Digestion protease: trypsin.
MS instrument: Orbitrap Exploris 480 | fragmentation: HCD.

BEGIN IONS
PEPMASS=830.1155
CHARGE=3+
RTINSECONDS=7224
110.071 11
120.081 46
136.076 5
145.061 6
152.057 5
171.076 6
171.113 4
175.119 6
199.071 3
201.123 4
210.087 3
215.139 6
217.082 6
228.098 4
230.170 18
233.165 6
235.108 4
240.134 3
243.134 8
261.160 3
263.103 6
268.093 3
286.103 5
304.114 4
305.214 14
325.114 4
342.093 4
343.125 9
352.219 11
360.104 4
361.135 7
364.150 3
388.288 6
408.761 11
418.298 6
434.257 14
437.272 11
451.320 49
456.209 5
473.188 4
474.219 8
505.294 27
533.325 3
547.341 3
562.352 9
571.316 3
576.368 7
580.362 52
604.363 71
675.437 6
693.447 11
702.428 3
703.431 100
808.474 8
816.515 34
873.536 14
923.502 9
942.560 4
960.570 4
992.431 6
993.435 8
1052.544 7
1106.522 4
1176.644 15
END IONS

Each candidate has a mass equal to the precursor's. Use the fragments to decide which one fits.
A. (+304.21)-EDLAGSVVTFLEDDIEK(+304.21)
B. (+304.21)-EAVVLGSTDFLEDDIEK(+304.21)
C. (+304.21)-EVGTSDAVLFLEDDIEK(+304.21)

(+304.21)-EAVVLGSTDFLEDDIEK(+304.21) (B). The counts of b and y ions that match are 8 for A, 14 for B and 9 for C.

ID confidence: 0.99
Labelled peaks:
immonium F	120.081
internal GS	145.061
internal AV	171.113
internal TD-H2O	199.071
internal LE-CO	215.139
internal TD	217.082
internal FL-CO	233.165
internal DF-CO	235.108
internal LE	243.134
internal FL	261.160
internal DF	263.103
internal STD-H2O	286.103
internal STD	304.114
tag ion	305.214
internal EDD-H2O	342.093
internal EDD	360.104
internal GSTD	361.135
internal TDF	364.150
b1	434.257
y1	451.320
internal LEDD	473.188
b2	505.294
y2-H2O	562.352
a3	576.368
y2	580.362
b3	604.363
y3-H2O	675.437
y3	693.447
b4	703.431
y4	808.474
b5	816.515
b6	873.536
y5	923.502
b7-H2O	942.560
b7	960.570
y6	1052.544
b9	1176.644